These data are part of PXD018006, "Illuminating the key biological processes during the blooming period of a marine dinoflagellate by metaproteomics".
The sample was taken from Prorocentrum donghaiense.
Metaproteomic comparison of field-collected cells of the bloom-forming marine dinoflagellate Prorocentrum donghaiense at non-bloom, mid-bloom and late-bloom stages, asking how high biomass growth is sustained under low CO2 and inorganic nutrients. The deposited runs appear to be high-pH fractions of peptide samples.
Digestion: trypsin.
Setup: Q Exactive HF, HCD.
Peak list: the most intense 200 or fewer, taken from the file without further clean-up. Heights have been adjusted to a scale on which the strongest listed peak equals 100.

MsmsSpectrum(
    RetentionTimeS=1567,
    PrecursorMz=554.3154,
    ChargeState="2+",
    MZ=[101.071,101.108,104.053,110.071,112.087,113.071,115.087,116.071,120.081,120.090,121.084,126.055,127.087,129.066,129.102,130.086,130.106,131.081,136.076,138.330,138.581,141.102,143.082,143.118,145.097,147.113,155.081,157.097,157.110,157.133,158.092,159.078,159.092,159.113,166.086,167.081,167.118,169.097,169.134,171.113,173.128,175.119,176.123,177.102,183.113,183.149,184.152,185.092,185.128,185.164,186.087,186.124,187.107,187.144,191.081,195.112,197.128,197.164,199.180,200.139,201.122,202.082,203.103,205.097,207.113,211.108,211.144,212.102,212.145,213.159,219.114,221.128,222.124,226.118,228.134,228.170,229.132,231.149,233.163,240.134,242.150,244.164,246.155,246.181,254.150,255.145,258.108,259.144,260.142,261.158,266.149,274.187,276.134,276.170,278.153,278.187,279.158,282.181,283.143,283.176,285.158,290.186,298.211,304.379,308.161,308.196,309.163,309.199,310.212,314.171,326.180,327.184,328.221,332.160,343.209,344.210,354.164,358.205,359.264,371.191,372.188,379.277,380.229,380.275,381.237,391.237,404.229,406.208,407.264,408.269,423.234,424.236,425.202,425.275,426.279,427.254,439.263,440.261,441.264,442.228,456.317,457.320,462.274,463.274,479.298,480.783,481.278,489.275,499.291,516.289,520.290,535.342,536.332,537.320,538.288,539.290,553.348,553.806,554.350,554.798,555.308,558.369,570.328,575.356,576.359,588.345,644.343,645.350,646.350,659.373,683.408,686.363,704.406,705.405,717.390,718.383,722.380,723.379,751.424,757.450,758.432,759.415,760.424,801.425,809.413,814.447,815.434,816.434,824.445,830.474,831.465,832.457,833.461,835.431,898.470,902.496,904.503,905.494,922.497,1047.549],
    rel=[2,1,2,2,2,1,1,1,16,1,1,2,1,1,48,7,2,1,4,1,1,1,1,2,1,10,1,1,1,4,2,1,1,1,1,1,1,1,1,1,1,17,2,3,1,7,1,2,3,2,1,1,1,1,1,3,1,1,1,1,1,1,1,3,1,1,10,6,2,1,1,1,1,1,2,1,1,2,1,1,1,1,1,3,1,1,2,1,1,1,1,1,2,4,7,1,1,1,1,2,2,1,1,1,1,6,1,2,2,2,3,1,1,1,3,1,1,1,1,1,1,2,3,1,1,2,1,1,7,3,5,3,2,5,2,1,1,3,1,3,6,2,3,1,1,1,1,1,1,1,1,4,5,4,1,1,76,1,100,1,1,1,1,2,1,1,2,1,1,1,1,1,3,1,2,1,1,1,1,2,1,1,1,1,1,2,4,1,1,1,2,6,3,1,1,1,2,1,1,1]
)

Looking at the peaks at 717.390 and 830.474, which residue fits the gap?
Gap: 113.084 | Match: leucine or isoleucine (L/I) | Residue mass: 113.084

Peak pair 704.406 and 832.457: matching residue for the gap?
Measured gap 128.051 versus residue mass 128.059: a match to glutamine (Q).

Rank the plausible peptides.
* FKQEIAIMK 99%

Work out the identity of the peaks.
101.071  imm(Q)
101.108  imm(K)
104.053  imm(M)
120.081  imm(F)
121.084  imm(F) isotope
129.102  y1-H2O
130.086  y1-NH3
130.106  y1-H2O isotope
147.113  y1
259.144  b2-NH3
260.142  y2-H2O
276.170  b2
278.153  y2
279.158  y2 isotope
298.211  internal IAI
314.171  internal EIA
371.191  internal QEI
391.237  y3
404.229  b3
427.254  internal EIAI
442.228  internal QEIA
462.274  y4
463.274  y4 isotope
480.783  y8^2+
575.356  y5
576.359  y5 isotope
704.406  y6
705.405  y6 isotope
717.390  b6
814.447  y7-H2O
815.434  y7-NH3
816.434  y7-NH3 isotope
830.474  b7
832.457  y7
833.461  y7 isotope